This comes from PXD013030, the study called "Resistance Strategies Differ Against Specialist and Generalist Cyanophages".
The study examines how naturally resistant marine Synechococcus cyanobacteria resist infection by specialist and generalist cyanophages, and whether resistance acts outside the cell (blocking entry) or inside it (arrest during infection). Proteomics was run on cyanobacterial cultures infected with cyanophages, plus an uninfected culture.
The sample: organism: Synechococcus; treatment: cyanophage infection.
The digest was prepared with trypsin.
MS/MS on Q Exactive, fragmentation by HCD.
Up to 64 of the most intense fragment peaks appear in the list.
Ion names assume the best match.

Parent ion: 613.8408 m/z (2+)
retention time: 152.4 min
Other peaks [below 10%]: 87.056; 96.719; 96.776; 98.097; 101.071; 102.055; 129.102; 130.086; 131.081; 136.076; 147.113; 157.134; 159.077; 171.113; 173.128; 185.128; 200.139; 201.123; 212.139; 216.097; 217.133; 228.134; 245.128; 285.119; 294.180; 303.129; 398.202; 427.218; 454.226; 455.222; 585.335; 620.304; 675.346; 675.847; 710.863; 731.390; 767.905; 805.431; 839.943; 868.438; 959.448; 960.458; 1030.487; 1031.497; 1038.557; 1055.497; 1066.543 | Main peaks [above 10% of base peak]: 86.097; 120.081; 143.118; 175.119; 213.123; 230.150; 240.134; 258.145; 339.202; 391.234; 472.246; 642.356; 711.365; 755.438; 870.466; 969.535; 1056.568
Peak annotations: 175.119 [y1], 870.466 [y8], 969.535 [y9], 1056.568 [y10], 171.113 [b1], 258.145 [b2], 472.246 [b4], 585.335 [b5], 642.356 [b6], 755.438 [b7], 455.222 [y4-NH3], 427.218 [y8-NH3²⁺], 1038.557 [y10-H2O], 240.134 [b2-H2O], 339.202 [b3-H2O], 454.226 [b4-H2O], 143.118 [a1], 230.150 [a2], 86.097 [L/I immonium], 102.055 [E immonium]
Candidate: (+57.02)-LSVDLGLPAER (85%); or anything else (15%)
Mods: carbamidomethylation on the N-terminus
Formula: C53H91N15O18
Mass error: +0.3 ppm
Intensity explained: 68%
Backbone bonds with an ion: 8 of 10
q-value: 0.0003
Observed mass: 1225.667 Da